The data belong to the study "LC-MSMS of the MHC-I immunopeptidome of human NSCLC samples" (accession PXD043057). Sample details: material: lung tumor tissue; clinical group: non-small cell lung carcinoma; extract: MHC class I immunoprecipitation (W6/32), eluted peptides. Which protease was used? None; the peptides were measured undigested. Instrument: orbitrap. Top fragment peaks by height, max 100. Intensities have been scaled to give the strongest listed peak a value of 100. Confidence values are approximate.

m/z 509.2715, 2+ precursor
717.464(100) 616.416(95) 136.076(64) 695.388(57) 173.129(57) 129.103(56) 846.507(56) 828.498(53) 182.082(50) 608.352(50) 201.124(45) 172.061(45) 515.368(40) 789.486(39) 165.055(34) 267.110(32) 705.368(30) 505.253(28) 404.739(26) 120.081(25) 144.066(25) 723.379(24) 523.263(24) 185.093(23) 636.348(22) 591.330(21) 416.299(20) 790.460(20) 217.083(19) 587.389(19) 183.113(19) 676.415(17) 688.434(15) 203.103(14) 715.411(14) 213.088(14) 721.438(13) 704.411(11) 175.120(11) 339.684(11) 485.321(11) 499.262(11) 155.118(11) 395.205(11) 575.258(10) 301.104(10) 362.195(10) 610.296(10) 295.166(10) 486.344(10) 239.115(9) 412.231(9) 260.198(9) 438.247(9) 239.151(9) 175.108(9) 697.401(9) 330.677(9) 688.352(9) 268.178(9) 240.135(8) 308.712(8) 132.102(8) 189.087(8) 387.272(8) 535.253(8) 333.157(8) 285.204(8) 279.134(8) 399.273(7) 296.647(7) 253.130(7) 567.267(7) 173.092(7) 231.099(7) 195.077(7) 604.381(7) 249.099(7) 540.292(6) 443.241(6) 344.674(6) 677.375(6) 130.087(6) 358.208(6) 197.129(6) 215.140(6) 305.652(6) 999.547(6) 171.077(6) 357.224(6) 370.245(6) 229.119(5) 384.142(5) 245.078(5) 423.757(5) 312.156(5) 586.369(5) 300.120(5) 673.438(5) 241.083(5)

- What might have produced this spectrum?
  1. HEKQISLY (99%)

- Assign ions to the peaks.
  {"136.08": "Y immonium", "182.08": "y1", "239.12": "a2", "249.10": "b2-H2O", "253.13": "b4-H2O²⁺", "267.11": "b2", "295.17": "y2", "362.20": "b6²⁺", "395.21": "b3", "505.25": "b4-H2O", "523.26": "b4", "608.35": "a5", "636.35": "b5", "695.39": "a6", "705.37": "b6-H2O", "723.38": "b6"}

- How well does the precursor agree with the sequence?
  Calculation gives m/z 509.2718, hence an error of -0.6 ppm.

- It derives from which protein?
  Vacuolar protein sorting-associated protein 41 homolog (VPS41, P49754), residues 613 to 620.

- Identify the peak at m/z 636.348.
  m/z 636.348 is b5: the first 5 residues (HEKQI), charge 1+.